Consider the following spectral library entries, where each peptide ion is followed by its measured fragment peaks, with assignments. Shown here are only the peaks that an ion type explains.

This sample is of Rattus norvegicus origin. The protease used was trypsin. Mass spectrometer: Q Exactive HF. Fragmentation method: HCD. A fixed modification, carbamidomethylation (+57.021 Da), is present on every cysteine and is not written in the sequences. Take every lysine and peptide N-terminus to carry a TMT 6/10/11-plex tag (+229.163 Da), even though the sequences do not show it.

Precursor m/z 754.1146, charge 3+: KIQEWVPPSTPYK
• 509.794 (rel. 100) [y7(2+)]
• 621.887 (rel. 86) [b6(2+)]
• 572.351 (rel. 84) [b5(2+)]
• 1018.579 (rel. 63) [y7]
• 230.171 (rel. 49) [tag ion]
• 636.396 (rel. 41) [y3]
• 479.312 (rel. 39) [b4(2+)]
• 1242.765 (rel. 34) [b6]
• 376.276 (rel. 33) [y1]
• 921.533 (rel. 28) [y6]
• 1143.706 (rel. 23) [b5]
• 159.092 (rel. 16) [immonium W]
• 136.076 (rel. 16) [immonium Y]
• 737.448 (rel. 10) [y4]
• 824.475 (rel. 9) [y5]
• 383.192 (rel. 8) [internal-PPST]
• 1214.778 (rel. 7) [a6]
• 102.056 (rel. 7) [immonium E]
Reliability: confident

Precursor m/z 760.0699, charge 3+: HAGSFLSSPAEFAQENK
• 230.171 (rel. 100) [tag ion]
• 376.276 (rel. 98) [y1]
• 490.320 (rel. 81) [y2]
• 619.364 (rel. 76) [y3]
• 729.385 (rel. 72) [b5]
• 747.421 (rel. 69) [y4]
• 818.464 (rel. 66) [y5]
• 1016.532 (rel. 55) [b8]
• 298.140 (rel. 51) [internal-PAE]
• 110.072 (rel. 43) [immonium H]
• 169.098 (rel. 40) [internal-PA]
• 998.532 (rel. 39) [b8-H2O]
• 842.477 (rel. 36) [b6]
• 965.526 (rel. 36) [y6]
• 657.340 (rel. 32) [b11(2+)]
• 120.081 (rel. 31) [immonium F]
• 499.767 (rel. 25) [b8-H2O(2+)]
• 929.503 (rel. 24) [b7]
• 365.201 (rel. 23) [b5(2+)]
• 456.252 (rel. 21) [b7-H2O(2+)]
• 911.492 (rel. 18) [b7-H2O]
• 1313.672 (rel. 18) [b11]
• 421.740 (rel. 18) [b6(2+)]
• 582.320 (rel. 17) [b4]
• 592.816 (rel. 17) [b10(2+)]
• 1262.655 (rel. 16) [y9]
• 101.071 (rel. 15) [immonium Q]
• 141.102 (rel. 13) [internal-PA-CO]
• 445.208 (rel. 13) [internal-PAEF]
Reliability: confident

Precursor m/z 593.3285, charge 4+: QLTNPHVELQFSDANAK
• 376.276 (rel. 100) [y1]
• 120.081 (rel. 96) [immonium F]
• 230.171 (rel. 82) [tag ion]
• 110.072 (rel. 63) [immonium H]
• 575.320 (rel. 30) [b8(2+) 13C]
• 574.817 (rel. 28) [b8(2+)]
• 631.363 (rel. 26) [b9(2+)]
• 447.317 (rel. 24) [y2]
• 101.072 (rel. 22) [immonium Q]
• 695.393 (rel. 22) [b10(2+)]
• 561.349 (rel. 19) [y3]
• 544.331 (rel. 17) [y3-NH3]
• 510.297 (rel. 16) [b7(2+)]
• 686.405 (rel. 15) [b4]
• 102.056 (rel. 12) [immonium E]
Reliability: confident

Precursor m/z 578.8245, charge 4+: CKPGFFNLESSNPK
• 473.330 (rel. 100) [y2]
• 655.362 (rel. 90) [b7(2+)]
• 120.081 (rel. 63) [immonium F]
• 376.276 (rel. 59) [y1]
• 524.805 (rel. 35) [b5(2+)]
• 711.904 (rel. 29) [b8(2+)]
• 598.339 (rel. 28) [b6(2+)]
• 230.170 (rel. 27) [tag ion]
• 776.425 (rel. 25) [b9(2+)]
• 237.168 (rel. 25) [y2(2+)]
• 102.055 (rel. 13) [immonium E]
• 133.043 (rel. 11) [immonium C(cam)]
• 451.273 (rel. 10) [b4(2+)]
• 374.234 (rel. 8) [b2(2+)]
• 587.373 (rel. 8) [y3]
• 819.944 (rel. 7) [b10(2+)]
Reliability: confident

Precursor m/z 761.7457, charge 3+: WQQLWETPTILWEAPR
• 785.452 (rel. 100) [b4]
• 1082.603 (rel. 81) [y9]
• 159.092 (rel. 80) [immonium W]
• 672.369 (rel. 71) [b3]
• 658.333 (rel. 51) [y5]
• 298.119 (rel. 49) [internal-WE-H2O]
• 771.419 (rel. 46) [y6]
• 971.530 (rel. 30) [b5]
• 1100.576 (rel. 29) [b6]
• 644.375 (rel. 27) [a3]
• 343.211 (rel. 25) [y3]
• 230.171 (rel. 22) [tag ion]
• 175.119 (rel. 22) [y1]
• 1201.626 (rel. 21) [b7]
• 544.308 (rel. 20) [b2]
• 985.556 (rel. 20) [y8]
• 272.172 (rel. 19) [y2]
• 472.246 (rel. 18) [y4]
• 884.502 (rel. 18) [y7]
• 1183.637 (rel. 18) [y10]
• 199.108 (rel. 15) [internal-TP]
• 181.097 (rel. 14) [internal-TP-H2O]
• 316.129 (rel. 12) [internal-WE]
• 171.114 (rel. 12) [internal-TP-CO]
• 1312.682 (rel. 12) [y11]
• 255.145 (rel. 12) [y2-NH3]
Reliability: confident